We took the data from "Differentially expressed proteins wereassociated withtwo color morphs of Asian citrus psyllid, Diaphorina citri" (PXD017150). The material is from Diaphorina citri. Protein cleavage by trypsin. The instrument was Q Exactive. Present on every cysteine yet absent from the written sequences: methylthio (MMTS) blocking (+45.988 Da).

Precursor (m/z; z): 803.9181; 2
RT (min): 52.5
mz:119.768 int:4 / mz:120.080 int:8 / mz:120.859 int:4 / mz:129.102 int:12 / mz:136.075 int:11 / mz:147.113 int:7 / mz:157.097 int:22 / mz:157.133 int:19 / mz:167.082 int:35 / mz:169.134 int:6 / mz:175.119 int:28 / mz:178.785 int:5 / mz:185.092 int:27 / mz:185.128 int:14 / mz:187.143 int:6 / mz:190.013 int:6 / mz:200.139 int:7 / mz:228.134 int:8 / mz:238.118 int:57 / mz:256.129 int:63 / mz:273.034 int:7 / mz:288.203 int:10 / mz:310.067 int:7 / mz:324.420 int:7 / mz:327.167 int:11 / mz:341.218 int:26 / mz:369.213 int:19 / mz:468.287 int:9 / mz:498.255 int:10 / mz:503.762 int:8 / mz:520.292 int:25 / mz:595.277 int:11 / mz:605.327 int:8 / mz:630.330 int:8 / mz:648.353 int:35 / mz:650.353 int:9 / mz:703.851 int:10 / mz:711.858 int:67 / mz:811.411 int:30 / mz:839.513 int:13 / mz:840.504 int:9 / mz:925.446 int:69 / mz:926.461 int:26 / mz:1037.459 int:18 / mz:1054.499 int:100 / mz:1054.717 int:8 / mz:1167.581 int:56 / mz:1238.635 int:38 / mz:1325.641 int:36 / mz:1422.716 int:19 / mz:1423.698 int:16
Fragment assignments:
m/z 175.119: y1+
m/z 288.203: y2+
m/z 520.292: y4+
m/z 648.353: y5+
m/z 811.411: y6+
m/z 925.446: y7+
m/z 1054.499: y8+
m/z 1167.581: y9+
m/z 1238.635: y10+
m/z 1325.641: y11+
m/z 1422.716: y12+
m/z 711.858: y12++
m/z 185.128: b2+
m/z 369.213: b4+
m/z 1037.459: y8-NH3+
m/z 157.133: a2+
m/z 341.218: a4+
m/z 157.097: internal PS-CO
m/z 167.082: internal PS-H2O
m/z 185.092: internal PS
m/z 238.118: internal APS-H2O
m/z 256.129: internal APS
m/z 327.167: internal APSA
m/z 498.255: internal PSALE
m/z 136.075: immonium Y
Sequences that fit:
#1 LAPSALENYQTMLR	firm
Modified residues: none; Bond coverage: 11 of 13; Source protein: Allergen Cr-PI (LOC103514781, A0A1S4EI64); Residues: 530-543; Protein's organism: Diaphorina citri; Order not shown by the fragments: L1-A2, T11-M12